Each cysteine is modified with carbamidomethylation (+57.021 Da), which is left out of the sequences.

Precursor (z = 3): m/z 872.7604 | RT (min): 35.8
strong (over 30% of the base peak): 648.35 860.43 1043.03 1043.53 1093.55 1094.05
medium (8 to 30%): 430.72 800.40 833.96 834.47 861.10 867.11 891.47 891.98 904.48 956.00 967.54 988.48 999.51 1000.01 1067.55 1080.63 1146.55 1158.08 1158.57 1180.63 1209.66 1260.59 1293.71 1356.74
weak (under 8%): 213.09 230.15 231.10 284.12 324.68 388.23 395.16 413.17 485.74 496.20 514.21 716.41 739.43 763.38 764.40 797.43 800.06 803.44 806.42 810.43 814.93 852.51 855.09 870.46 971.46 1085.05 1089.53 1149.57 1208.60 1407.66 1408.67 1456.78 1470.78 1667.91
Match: EATETSSEDPLYILYTSGTTGRPK
Confidence: firm, 99%
Modifications: none
Molecular formula: C113H178N28O43
Error: -0.3 ppm
Intensity explained: 50%
Protein's organism: Ferrimicrobium acidiphilum
Observed mass: 2615.259 Da
Residues whose order the peaks leave open: E1-A2, P10-L11, G18-K24
Fragment matches: 716.41 (y7), 803.44 (y8), 904.48 (y9), 1067.55 (y10), 1180.63 (y11), 1293.71 (y12), 1456.78 (y13), 833.96 (y15^2), 891.47 (y16^2), 956.00 (y17^2), 999.51 (y18^2), 1043.03 (y19^2), 1093.55 (y20^2), 1158.08 (y21^2), 1208.60 (y22^2), 1149.57 (y21-NH3^2), 284.12 (b3-H2O), 413.17 (b4-H2O), 514.21 (b5-H2O), 834.47 (y15^2 isotope), 891.98 (y16^2 isotope), 1000.01 (y18^2 isotope), 1043.53 (y19^2 isotope), 1094.05 (y20^2 isotope), 1158.57 (y21^2 isotope)
Apparently also in the isolation window: GITKPIELDLEFNGTQPDPYGGVR (3+, m/z 872.78): 388.23 (y4), 648.35 (y6), 739.43 (b7), 763.38 (y7), 860.43 (y8), 967.54 (b9), 988.48 (y9), 1080.63 (b10), 1089.53 (y10), 1146.55 (y11), 1260.59 (y12), 1356.74 (b12), 1407.66 (y13), 1470.78 (b13)

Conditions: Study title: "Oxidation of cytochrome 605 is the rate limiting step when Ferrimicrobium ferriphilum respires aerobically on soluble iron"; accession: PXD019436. The specimen is from Ferrimicrobium acidiphilum DSM 19497. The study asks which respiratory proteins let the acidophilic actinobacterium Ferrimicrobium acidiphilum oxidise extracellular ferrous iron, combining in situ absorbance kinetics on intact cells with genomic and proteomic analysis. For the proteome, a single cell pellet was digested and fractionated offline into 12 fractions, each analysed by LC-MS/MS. Conditions of this sample: strain: DSM 19497; material: cells. Protein digestion was performed with trypsin. Instrument and fragmentation method: Orbitrap Fusion, HCD.